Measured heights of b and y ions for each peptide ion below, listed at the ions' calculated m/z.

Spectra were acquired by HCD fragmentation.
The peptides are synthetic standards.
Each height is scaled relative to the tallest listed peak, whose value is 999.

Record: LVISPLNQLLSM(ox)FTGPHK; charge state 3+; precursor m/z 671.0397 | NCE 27
147.113 -- 30 "y1"
213.160 -- 629 "b2"
326.244 -- 60 "b3"
381.224 -- 30 "y3"
413.276 -- 70 "b4"
438.246 -- 70 "y4"
460.718 -- 20 "y8^2"
517.260 -- 10 "y9^2"
539.294 -- 50 "y5"
686.362 -- 50 "y6"
694.853 -- 70 "y12^2"
751.395 -- 40 "y13^2"
799.922 -- 999 "y14^2"
833.397 -- 40 "y7"
843.438 -- 679 "y15^2"
865.514 -- 20 "b8"
899.980 -- 949 "y16^2"
920.429 -- 170 "y8"
949.514 -- 60 "y17^2"
1033.514 -- 130 "y9"
1146.598 -- 80 "y10"
1274.656 -- 40 "y11"
1388.699 -- 30 "y12"

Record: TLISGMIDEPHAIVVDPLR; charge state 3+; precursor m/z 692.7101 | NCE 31
175.119 -- 182 "y1"
215.139 -- 908 "b2"
328.223 -- 76 "b3"
385.256 -- 999 "y3"
500.283 -- 106 "y4"
510.303 -- 30 "y9^2"
558.830 -- 242 "y10^2"
623.351 -- 76 "y11^2"
680.865 -- 136 "y12^2"
698.420 -- 227 "y6"
737.407 -- 227 "y13^2"
739.390 -- 91 "b14^2"
802.927 -- 106 "y14^2"
811.504 -- 197 "y7"
831.428 -- 348 "b8"
874.954 -- 605 "y16^2"
882.541 -- 182 "y8"
931.496 -- 394 "y17^2"
1019.600 -- 76 "y9"
1116.652 -- 469 "y10"
1245.695 -- 45 "y11"
1360.722 -- 121 "y12"

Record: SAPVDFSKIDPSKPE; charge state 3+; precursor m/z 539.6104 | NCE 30
148.060 -- 68 "y1"
159.076 -- 250 "b2"
245.113 -- 999 "y2"
256.129 -- 45 "b3"
279.150 -- 136 "y5^2"
373.208 -- 68 "y3"
457.253 -- 45 "y8^2"
460.240 -- 45 "y4"
500.769 -- 68 "y9^2"
557.293 -- 818 "y5"
574.303 -- 159 "y10^2"
622.812 -- 23 "b12^2"
631.817 -- 863 "y11^2"
672.320 -- 227 "y6"
681.351 -- 431 "y12^2"
729.877 -- 431 "y13^2"
785.404 -- 91 "y7"
913.499 -- 23 "y8"
1000.531 -- 45 "y9"
1262.626 -- 23 "y11"

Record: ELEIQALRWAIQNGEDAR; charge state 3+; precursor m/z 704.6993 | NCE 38
175.119 -- 200 "y1"
243.134 -- 250 "b2"
246.156 -- 999 "y2"
361.183 -- 100 "y3"
372.177 -- 140 "b3"
490.226 -- 30 "y4"
547.247 -- 140 "y5"
658.329 -- 80 "y11^2"
661.290 -- 200 "y6"
714.871 -- 100 "y12^2"
726.404 -- 40 "b12^2"
750.389 -- 270 "y13^2"
789.349 -- 200 "y7"
814.419 -- 460 "y14^2"
870.961 -- 260 "y15^2"
902.433 -- 140 "y8"
935.482 -- 310 "y16^2"
953.541 -- 60 "b8"
973.470 -- 90 "y9"
992.024 -- 10 "y17^2"
1159.549 -- 110 "y10"
1210.658 -- 50 "b10"
1323.742 -- 10 "b11"

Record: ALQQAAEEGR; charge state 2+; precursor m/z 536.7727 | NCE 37
175.119 -- 110 "y1"
185.128 -- 310 "b2"
232.140 -- 450 "y2"
313.187 -- 150 "b3"
361.183 -- 400 "y3"
441.246 -- 40 "b4"
490.226 -- 350 "y4"
512.283 -- 20 "b5"
561.263 -- 679 "y5"
632.300 -- 999 "y6"
760.358 -- 659 "y7"
888.417 -- 310 "y8"

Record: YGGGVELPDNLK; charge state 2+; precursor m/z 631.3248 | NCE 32
147.113 -- 40 "y1"
221.092 -- 220 "b2"
260.197 -- 30 "y2"
278.114 -- 100 "b3"
335.135 -- 190 "b4"
374.240 -- 130 "y3"
434.203 -- 60 "b5"
489.267 -- 40 "y4"
563.246 -- 30 "b6"
586.320 -- 999 "y5"
676.330 -- 20 "b7"
699.404 -- 340 "y6"
828.446 -- 500 "y7"
927.515 -- 90 "y8"
984.536 -- 90 "y9"
1041.557 -- 180 "y10"
1098.579 -- 290 "y11"

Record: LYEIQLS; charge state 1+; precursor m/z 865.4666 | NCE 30
106.050 -- 50 "y1"
277.155 -- 709 "b2"
347.193 -- 70 "y3"
406.197 -- 999 "b3"
519.281 -- 230 "b4"
647.340 -- 160 "b5"
760.424 -- 40 "b6"

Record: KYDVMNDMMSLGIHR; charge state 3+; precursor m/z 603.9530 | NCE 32
156.593 -- 20 "y2^2"
175.119 -- 230 "y1"
213.135 -- 10 "y3^2"
241.645 -- 70 "y4^2"
292.166 -- 20 "b2"
298.187 -- 80 "y5^2"
312.178 -- 170 "y2"
341.703 -- 90 "y6^2"
376.176 -- 20 "b6^2"
407.193 -- 40 "b3"
407.224 -- 30 "y7^2"
425.262 -- 100 "y3"
433.689 -- 80 "b7^2"
472.744 -- 20 "y8^2"
482.283 -- 979 "y4"
506.261 -- 150 "b4"
587.279 -- 30 "y10^2"
595.367 -- 380 "y5"
608.246 -- 20 "b10^2"
637.301 -- 130 "b5"
652.799 -- 30 "y11^2"
682.399 -- 999 "y6"
751.344 -- 50 "b6"
759.847 -- 20 "y13^2"
813.440 -- 509 "y7"
841.378 -- 10 "y14^2"
866.371 -- 579 "b7"
944.480 -- 80 "y8"
997.412 -- 250 "b8"
1059.507 -- 50 "y9"
1128.452 -- 50 "b9"
1173.550 -- 50 "y10"
1215.484 -- 50 "b10"
1304.591 -- 20 "y11"

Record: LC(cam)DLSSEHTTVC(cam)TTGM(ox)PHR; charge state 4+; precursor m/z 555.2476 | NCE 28
175.119 -- 170 "y1"
205.101 -- 30 "y5^3"
205.119 -- 160 "y3^2"
274.122 -- 609 "b2"
307.147 -- 140 "y5^2"
357.671 -- 190 "y6^2"
389.149 -- 390 "b3"
408.195 -- 120 "y7^2"
409.231 -- 899 "y3"
488.210 -- 300 "y8^2"
502.233 -- 50 "b4"
556.266 -- 220 "y4"
572.751 -- 100 "b10^2"
572.919 -- 200 "y15^3"
588.268 -- 50 "y10^2"
610.614 -- 150 "y16^3"
613.287 -- 999 "y5"
622.285 -- 130 "b11^2"
648.956 -- 500 "y17^3"
702.300 -- 500 "b12^2"
707.322 -- 200 "y12^2"
714.335 -- 490 "y6"
771.843 -- 90 "y13^2"
815.383 -- 470 "y7"
858.875 -- 589 "y15^2"
915.417 -- 160 "y16^2"
975.414 -- 180 "y8"

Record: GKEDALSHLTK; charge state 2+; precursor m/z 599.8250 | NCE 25
147.113 -- 200 "y1"
186.124 -- 599 "b2"
248.160 -- 300 "y2"
315.166 -- 200 "b3"
361.245 -- 100 "y3"
430.193 -- 200 "b4"
498.303 -- 100 "y4"
501.230 -- 100 "b5"
507.267 -- 100 "y9^2"
526.772 -- 200 "b10^2"
585.336 -- 400 "y5"
614.314 -- 200 "b6"
698.420 -- 300 "y6"
769.457 -- 300 "y7"
884.484 -- 500 "y8"
951.489 -- 300 "b9"
1013.526 -- 999 "y9"
1052.537 -- 200 "b10"

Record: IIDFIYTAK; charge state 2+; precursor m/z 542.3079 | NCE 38
147.113 -- 350 "y1"
218.150 -- 460 "y2"
227.175 -- 260 "b2"
319.198 -- 839 "y3"
342.202 -- 170 "b3"
429.224 -- 20 "y7^2"
482.261 -- 999 "y4"
489.271 -- 80 "b4"
595.345 -- 260 "y5"
742.413 -- 310 "y6"
857.440 -- 819 "y7"
970.524 -- 210 "y8"

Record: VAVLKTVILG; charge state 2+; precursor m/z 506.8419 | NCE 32
171.113 -- 929 "b2"
189.123 -- 999 "y2"
270.181 -- 440 "b3"
302.207 -- 40 "y3"
383.265 -- 210 "b4"
511.360 -- 180 "b5"
612.408 -- 400 "b6"
630.419 -- 230 "y6"
711.476 -- 719 "b7"
743.503 -- 230 "y7"
824.560 -- 949 "b8"
842.571 -- 210 "y8"
913.608 -- 100 "y9"